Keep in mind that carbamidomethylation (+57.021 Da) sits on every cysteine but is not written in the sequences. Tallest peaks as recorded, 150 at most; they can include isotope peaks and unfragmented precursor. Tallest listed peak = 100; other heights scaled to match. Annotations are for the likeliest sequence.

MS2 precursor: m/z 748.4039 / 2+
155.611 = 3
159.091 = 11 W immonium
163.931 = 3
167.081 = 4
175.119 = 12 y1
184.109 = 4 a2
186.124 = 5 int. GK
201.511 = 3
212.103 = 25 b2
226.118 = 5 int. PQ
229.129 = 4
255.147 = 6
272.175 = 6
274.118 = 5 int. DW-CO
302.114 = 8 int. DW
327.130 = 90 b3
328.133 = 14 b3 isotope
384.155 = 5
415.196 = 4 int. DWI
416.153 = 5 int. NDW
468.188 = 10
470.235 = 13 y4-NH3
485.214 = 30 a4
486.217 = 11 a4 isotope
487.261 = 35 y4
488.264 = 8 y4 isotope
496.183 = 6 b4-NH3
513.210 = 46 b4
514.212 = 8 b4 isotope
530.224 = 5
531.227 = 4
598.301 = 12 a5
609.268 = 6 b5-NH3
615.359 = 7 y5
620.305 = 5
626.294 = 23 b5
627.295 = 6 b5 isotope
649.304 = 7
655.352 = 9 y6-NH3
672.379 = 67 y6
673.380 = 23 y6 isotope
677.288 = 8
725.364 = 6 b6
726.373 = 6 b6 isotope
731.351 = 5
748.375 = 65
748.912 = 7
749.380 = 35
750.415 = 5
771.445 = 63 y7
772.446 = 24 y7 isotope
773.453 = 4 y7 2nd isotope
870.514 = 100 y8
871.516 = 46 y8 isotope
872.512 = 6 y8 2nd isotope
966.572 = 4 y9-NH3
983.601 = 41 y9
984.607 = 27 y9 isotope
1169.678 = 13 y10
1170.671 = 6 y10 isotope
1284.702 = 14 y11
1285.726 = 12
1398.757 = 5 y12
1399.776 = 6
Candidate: PNDWIVVGKPQSR - near certain
Molecular formula: C67H106N20O19
Monoisotopic mass: 1494.7943 Da
Error: -0.7 ppm
Protein: Glutamate and aspartate transporter subunit periplasmic-binding component of ABC superfamily (gltI, Q1LRE1)
Protein positions: 216-228
Protein's organism: Cupriavidus metallidurans
Measured neutral mass: 1494.793 Da
Cleavage: one end was not made by the enzyme

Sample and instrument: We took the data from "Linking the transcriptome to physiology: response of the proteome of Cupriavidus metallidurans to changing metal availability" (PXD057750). Sample organism: Cupriavidus metallidurans CH34. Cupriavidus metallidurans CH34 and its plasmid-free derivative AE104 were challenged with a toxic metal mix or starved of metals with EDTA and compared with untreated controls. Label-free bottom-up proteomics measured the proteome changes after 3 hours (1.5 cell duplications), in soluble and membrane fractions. Conditions of this sample: medium: Tris-buffered mineral salt medium with sodium gluconate. The protease used was trypsin. Setup: Orbitrap Exploris 480, HCD.